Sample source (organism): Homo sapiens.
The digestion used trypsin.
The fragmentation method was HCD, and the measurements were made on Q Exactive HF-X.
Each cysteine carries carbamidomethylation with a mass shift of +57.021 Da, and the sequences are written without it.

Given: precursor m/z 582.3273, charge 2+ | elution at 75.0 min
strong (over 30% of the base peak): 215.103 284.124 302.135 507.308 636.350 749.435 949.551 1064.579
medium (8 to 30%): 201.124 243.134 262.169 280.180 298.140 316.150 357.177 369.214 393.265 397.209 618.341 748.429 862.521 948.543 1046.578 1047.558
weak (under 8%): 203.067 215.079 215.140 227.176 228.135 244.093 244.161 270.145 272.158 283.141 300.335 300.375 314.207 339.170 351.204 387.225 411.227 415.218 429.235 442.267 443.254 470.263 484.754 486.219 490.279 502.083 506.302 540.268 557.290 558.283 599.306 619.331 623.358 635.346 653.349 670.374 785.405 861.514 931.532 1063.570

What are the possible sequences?
VDSLLENLEK[Label:2H(4)]
Certainty: firm, 99%

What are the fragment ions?
280.180 [y2]; 393.265 [y3]; 507.308 [y4]; 636.350 [y5]; 749.435 [y6]; 862.521 [y7]; 949.551 [y8]; 1064.579 [y9]; 215.103 [b2]; 302.135 [b3]; 415.218 [b4]; 262.169 [y2-H2O]; 490.279 [y4-NH3]; 618.341 [y5-H2O]; 931.532 [y8-H2O]; 1047.558 [y9-NH3]; 284.124 [b3-H2O]; 397.209 [b4-H2O]; 387.225 [a4]; 201.124 [internal SL]; 203.067 [internal DS]; 215.140 [internal LE-CO]; 227.176 [internal LL]; 228.135 [internal NL]; 243.134 [internal LE]; 244.093 [internal EN]; 298.140 [internal DSL-H2O]; 314.207 [internal SLL]; 316.150 [internal DSL]; 357.177 [internal LEN]; 429.235 [internal DSLL]; 470.263 [internal LLEN]; 486.219 [internal ENLE]

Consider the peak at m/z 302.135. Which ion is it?
The peak at m/z 302.135 is the ion b3, which here means the first 3 residues (VDS), charge 1+.

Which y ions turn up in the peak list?
y2, y3, y4, y5, y6, y7, y8 and y9.